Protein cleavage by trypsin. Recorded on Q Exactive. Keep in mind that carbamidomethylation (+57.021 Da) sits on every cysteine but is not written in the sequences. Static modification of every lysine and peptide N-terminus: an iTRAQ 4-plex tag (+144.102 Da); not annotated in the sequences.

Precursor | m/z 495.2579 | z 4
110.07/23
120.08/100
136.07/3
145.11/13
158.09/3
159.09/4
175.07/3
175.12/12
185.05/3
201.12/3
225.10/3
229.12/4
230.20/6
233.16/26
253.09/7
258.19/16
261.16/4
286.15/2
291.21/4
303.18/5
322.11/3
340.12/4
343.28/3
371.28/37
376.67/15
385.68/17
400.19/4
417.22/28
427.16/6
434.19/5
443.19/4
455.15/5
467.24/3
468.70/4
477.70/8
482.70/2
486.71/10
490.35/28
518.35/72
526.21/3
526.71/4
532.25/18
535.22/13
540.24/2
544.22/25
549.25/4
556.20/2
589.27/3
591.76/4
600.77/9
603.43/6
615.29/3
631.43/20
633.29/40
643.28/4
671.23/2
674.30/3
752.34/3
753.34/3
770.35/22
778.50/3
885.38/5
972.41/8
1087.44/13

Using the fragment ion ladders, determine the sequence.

Precursor m/z = 495.2579, charge = 4+, neutral mass = 1977.002 Da.

y series, C-terminal residue first, counted from water plus a proton (19.018):
y1 175.12: +156.10 = R
y2 303.18: +128.06 = Q
y3 417.22: +114.04 = N
y4 532.25: +115.03 = D
y5 633.29: +101.04 = T
y6 770.35: +137.06 = H
y7 885.38: +115.03 = D
y8 972.41: +87.03 = S
y9 1087.44: +115.03 = D
Step from the last y ion to MH+: 890.57 = an open gap

b series, reading in from the N-terminus, initial value a proton (1.007):
b1 258.19: +257.18 = L/I with the terminal +144.10
b2 371.28: +113.09 = L/I
b3 518.35: +147.07 = F
b4 631.43: +113.08 = L/I
b5 778.50: +147.07 = F

The complement of y 1087.44 lies 113.08 from b 778.50: L/I

The assignment is ILFIFIDSDHTDNQR, and calculation gives its mass as 1977.008 Da. The ladders do not distinguish L from I.

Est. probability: 0.99
Fragment annotation: 120.08 immonium F | 518.35 b3 | 633.29 y5 | 371.28 b2 | 417.22 y3 | 490.35 a3 | 233.16 internal LF-CO | 544.22 y9²⁺ | 110.07 immonium H | 770.35 y6 | 631.43 b4 | 532.25 y4 | 385.68 y6²⁺ | 258.19 b1 | 376.67 y6-H2O²⁺ | 535.22 y9-H2O²⁺ | 1087.44 y9 | 145.11 tag ion | 175.12 y1 | 486.71 y8²⁺ | 600.77 y10²⁺ | 477.70 y8-H2O²⁺ | 972.41 y8 | 253.09 internal DH | 603.43 a4 | 230.20 a1 | 885.38 y7 | 455.15 internal DSDH | 303.18 y2 | 434.19 y7-H2O²⁺ | 261.16 internal LF | 591.76 y10-H2O²⁺ | 443.19 y7²⁺ | 229.12 internal ID | 400.19 y3-NH3 | 340.12 internal SDH | 615.29 y5-H2O | 778.50 b5 | 225.10 internal DH-CO | 752.34 y6-H2O | 201.12 internal ID-CO | 322.11 internal SDH-H2O | 343.28 a2 | 674.30 y11²⁺ | 158.09 y1-NH3 | 286.15 y2-NH3